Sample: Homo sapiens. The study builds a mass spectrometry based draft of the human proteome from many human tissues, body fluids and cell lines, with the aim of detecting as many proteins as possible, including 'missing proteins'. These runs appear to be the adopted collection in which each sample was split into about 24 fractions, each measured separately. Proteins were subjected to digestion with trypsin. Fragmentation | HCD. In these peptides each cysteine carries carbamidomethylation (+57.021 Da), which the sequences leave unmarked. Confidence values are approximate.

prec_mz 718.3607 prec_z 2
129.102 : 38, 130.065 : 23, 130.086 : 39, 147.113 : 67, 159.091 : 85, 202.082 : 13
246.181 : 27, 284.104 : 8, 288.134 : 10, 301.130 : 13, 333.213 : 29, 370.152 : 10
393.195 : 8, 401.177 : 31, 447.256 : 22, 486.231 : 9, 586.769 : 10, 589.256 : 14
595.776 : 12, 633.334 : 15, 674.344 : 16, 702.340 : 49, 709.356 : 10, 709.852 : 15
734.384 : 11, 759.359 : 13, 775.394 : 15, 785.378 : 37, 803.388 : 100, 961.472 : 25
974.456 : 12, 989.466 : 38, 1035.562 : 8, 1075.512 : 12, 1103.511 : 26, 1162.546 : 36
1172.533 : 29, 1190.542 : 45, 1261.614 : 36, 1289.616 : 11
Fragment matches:
  147.113 y1 +K
  246.181 y2 +V
  333.213 y3 +S
  447.256 y4 +N
  633.334 y5 +W
  734.384 y6 +T
  401.177 b3 +[+42.0106]-RSD
  589.256 b5 +TS
  702.340 b6 +L
  803.388 b7 +T
  989.466 b8 +W
  1103.511 b9 +N
  1190.542 b10 +S
  595.776 b10++
  1289.616 b11 +V
  129.102 y1-H2O
  130.086 y1-NH3
  785.378 b7-H2O
  393.195 b7-H2O++
  486.231 b8-H2O++
  1172.533 b10-H2O
  586.769 b10-H2O++
  674.344 a6
  775.394 a7
  961.472 a8
  1075.512 a9
  1162.546 a10
  1261.614 a11
  709.356 prec-H2O++
  709.852 prec-NH3++
  202.082 internal NS
  288.134 internal TW
  301.130 internal WN
  159.091 W immonium
Proposed sequence: [+42.0106]-RSDTSLTWNSVK
Assignment confidence: 99%
Modified residues: acetylation on the N-terminus
Molecular formula: C61H98N18O22
Theoretical neutral mass: 1434.7103 Da
Intensity explained: 93%
Bonds covered: 8 of 11
From protein: Lactotransferrin (LTF, P02788)
Protein positions: 462-473
Taxon: Homo sapiens
Neutral mass: 1434.707 Da